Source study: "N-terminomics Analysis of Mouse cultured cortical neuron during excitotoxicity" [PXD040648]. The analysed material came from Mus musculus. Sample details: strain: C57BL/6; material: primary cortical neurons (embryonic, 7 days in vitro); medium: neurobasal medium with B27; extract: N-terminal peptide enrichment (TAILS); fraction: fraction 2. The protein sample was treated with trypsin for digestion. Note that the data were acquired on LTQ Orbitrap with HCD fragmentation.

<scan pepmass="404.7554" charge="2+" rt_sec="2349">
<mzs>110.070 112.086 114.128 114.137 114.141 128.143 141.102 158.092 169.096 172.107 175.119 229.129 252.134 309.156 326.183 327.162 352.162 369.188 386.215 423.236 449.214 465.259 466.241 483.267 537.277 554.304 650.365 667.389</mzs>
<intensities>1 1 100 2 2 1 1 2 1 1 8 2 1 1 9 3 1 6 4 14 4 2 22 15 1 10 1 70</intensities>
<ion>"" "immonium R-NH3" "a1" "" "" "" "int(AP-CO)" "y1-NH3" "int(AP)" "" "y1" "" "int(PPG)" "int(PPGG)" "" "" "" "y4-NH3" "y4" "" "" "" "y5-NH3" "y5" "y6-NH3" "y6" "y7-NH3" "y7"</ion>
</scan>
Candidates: {"[Dimethyl]-ILAPPGGR": "fairly confident"}
Calculated monoisotopic mass: 807.4967 Da; Source protein: Dihydropyrimidinase-related protein 5 (Dpysl5, Q9EQF6); Protein's organism: Mus musculus; Neutral mass: 807.496 Da